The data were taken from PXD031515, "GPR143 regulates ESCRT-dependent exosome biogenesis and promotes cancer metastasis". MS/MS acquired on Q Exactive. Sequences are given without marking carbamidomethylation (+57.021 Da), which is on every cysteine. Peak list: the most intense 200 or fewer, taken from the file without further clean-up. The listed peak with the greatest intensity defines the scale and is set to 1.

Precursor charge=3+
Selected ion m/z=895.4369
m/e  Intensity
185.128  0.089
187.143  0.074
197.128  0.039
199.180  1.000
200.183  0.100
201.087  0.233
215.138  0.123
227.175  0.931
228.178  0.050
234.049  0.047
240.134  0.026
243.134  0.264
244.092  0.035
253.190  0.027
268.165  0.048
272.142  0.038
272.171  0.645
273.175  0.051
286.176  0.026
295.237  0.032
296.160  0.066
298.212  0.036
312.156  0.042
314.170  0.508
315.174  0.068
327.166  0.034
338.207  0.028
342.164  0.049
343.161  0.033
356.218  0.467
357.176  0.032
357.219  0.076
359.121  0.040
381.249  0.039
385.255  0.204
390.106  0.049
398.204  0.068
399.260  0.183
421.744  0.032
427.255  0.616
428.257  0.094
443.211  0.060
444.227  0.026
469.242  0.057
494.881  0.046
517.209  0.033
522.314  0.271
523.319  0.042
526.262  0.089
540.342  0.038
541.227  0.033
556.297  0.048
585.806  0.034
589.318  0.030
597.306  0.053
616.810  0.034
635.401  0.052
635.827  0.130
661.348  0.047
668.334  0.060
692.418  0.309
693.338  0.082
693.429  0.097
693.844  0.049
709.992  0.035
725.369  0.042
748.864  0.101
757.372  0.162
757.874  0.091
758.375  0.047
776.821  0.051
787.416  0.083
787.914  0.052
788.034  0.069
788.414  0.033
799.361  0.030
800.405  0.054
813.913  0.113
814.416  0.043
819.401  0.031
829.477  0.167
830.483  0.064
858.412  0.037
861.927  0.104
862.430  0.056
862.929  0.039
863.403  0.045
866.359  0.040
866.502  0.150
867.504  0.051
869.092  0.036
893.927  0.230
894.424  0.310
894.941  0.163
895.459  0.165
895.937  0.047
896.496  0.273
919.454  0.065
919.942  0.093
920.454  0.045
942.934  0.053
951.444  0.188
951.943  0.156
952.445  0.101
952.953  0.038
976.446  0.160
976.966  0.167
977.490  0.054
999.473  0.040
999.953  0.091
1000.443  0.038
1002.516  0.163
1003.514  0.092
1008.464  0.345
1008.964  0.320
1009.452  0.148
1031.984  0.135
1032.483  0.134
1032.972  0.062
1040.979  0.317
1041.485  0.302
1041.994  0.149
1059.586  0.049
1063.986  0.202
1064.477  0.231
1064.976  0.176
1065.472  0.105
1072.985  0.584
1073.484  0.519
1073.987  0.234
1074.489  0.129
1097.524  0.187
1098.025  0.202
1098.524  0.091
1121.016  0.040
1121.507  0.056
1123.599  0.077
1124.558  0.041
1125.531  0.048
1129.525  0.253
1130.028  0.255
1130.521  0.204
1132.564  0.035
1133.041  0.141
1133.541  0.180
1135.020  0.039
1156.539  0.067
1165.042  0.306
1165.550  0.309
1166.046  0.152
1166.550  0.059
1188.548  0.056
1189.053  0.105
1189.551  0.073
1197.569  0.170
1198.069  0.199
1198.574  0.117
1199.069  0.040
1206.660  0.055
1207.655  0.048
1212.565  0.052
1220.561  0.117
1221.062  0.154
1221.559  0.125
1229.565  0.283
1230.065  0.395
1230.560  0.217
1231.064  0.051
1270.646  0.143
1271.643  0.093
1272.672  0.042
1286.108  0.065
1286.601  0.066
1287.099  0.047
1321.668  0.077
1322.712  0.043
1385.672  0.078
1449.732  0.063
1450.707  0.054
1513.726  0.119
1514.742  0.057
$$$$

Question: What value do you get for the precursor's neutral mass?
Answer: 2683.289 Da, calculated as (m/z − 1.00728) × 3.

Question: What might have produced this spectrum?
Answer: ILEAIENDCIQDFM[+15.9949]FHGIHLPR
Match confidence: very strong
Other candidates: none

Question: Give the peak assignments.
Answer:
internal-AI: 185.13
a2+: 199.18
a2+ 13C: 200.18
internal-EA: 201.09
internal-LE-CO: 215.14
b2+: 227.18
b2+ 13C: 228.18
internal-LE: 243.13
internal-EN: 244.09
y2+: 272.17
y2+ 13C: 273.18
internal-LEA-H2O: 296.16
internal-LEA: 314.17
internal-LEA 13C: 315.17
b3-H2O+: 338.21
b3+: 356.22
internal-IEN: 357.18
b3+ 13C: 357.22
internal-END: 359.12
y3+: 385.26
internal-NDC: 390.11
a4+: 399.26
b4+: 427.26
b4+ 13C: 428.26
internal-EAIE: 443.21
internal-DCIQ: 517.21
y4+: 522.31
y4+ 13C: 523.32
b5+: 540.34
y5+: 635.40
y10++: 635.83
y11-CH4SO++: 661.35
y6+: 692.42
y11++: 693.34
y6+ 13C: 693.43
y11++ 13C: 693.84
y12-CH4SO++: 725.37
y12-NH3++: 748.86
y12++: 757.37
y12++ 13C: 757.87
y12++ 13C2: 758.38
y13++: 813.91
y13++ 13C: 814.42
y7+: 829.48
y7+ 13C: 830.48
y15-CH4SO++: 919.45
y15-CH4SO++ 13C: 919.94
y15-CH4SO++ 13C2: 920.45
y15-NH3++: 942.93
y15++: 951.44
y15++ 13C: 951.94
y15++ 13C2: 952.45
y15++ 13C3: 952.95
y16-NH3++: 999.95
y16-NH3++ 13C: 1000.44
y16++: 1008.46
y16++ 13C: 1008.96
y16++ 13C2: 1009.45
y17-CH4SO++: 1040.98
y17-CH4SO++ 13C: 1041.49
y17-CH4SO++ 13C2: 1041.99
y9-CH4SO+: 1059.59
y17-H2O++: 1063.99
y17-H2O++ 13C: 1064.48
y17-H2O++ 13C2: 1064.98
y17-H2O++ 13C3: 1065.47
y17++: 1072.99
y17++ 13C: 1073.48
y17++ 13C2: 1073.99
y17++ 13C3: 1074.49
y18-CH4SO++: 1097.52
y18-CH4SO++ 13C: 1098.03
y18-CH4SO++ 13C2: 1098.52
y18-NH3++: 1121.02
y18-NH3++ 13C: 1121.51
y18++: 1129.53
y18++ 13C: 1130.03
y18++ 13C2: 1130.52
y19-CH4SO++: 1133.04
y19-CH4SO++ 13C: 1133.54
y19-NH3++: 1156.54
y19++: 1165.04
y19++ 13C: 1165.55
y19++ 13C2: 1166.05
y19++ 13C3: 1166.55
y20-CH4SO++: 1197.57
y20-CH4SO++ 13C: 1198.07
y20-CH4SO++ 13C2: 1198.57
y20-CH4SO++ 13C3: 1199.07
y10-CH4SO+: 1206.66
y10-CH4SO+ 13C: 1207.66
y20-H2O++: 1220.56
y20-H2O++ 13C: 1221.06
y20-H2O++ 13C2: 1221.56
y20++: 1229.57
y20++ 13C: 1230.07
y20++ 13C2: 1230.56
y20++ 13C3: 1231.06
y10+: 1270.65
y10+ 13C: 1271.64
y21++: 1286.11
y21++ 13C: 1286.60
y21++ 13C2: 1287.10
y11-CH4SO+: 1321.67
y11+: 1385.67
y12-CH4SO+: 1449.73
y12+: 1513.73
y12+ 13C: 1514.74

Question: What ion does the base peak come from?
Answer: Peak m/z 199.180 -> a2+: the first 2 residues (IL), charge 1+, minus CO.

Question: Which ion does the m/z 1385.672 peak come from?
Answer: Assignment for m/z 1385.672: y11+, i.e. the last 11 residues (DFMFHGIHLPR), charge 1+.

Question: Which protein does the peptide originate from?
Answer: Condensin-2 complex subunit G2 (NCAPG2, Q86XI2), residues 277 to 298.

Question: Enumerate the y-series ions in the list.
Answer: y2, y3, y4, y5, y6, y7, y10, y11, y12, y13, y15, y16, y17, y18, y19, y20 and y21.